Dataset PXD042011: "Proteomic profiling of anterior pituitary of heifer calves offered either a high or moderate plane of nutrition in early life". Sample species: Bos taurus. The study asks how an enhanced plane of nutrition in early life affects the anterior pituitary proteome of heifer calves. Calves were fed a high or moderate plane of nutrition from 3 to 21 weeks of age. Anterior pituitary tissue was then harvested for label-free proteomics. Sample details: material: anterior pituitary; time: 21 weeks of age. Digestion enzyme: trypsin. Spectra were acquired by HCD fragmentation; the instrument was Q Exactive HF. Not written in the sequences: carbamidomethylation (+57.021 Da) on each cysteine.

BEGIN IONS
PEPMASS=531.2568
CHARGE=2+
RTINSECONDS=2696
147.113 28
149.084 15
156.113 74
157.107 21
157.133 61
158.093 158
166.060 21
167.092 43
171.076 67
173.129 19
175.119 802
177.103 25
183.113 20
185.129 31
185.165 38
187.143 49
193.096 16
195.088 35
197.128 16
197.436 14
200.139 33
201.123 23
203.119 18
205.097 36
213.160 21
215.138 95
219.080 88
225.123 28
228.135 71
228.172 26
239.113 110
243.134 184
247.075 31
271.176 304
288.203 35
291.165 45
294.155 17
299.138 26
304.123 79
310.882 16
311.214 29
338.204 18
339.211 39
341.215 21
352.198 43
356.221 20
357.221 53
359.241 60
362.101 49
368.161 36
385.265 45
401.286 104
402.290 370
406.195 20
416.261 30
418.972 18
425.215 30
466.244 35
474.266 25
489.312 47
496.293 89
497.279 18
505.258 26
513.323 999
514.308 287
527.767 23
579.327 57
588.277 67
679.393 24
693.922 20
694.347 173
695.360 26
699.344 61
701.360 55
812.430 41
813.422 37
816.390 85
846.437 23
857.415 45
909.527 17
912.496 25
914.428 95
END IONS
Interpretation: FGYYGDALR [high, 99%]
Modifications: none | Elemental formula: C50H68N12O14 | Intensity explained: 29% | Bond coverage: 7 of 8 | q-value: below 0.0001 | Protein: Laminin subunit beta-1 (LAMB1, F1MNT4)
Assigned peaks:
ion	m/z
y1	175.119
y2	288.203
y3	359.241
y4	474.266
y6	694.347
y7	857.415
y8	914.428
b2	205.097
b3	368.161
y1-H2O	157.107
y1-NH3	158.093
y2-NH3	271.176
a2	177.103
Probably mixed in: DMDLYSYR (2+, m/z 531.73): b2 247.075, b3 362.101, y3 425.215, y4 588.277, y5 701.360, y6 816.390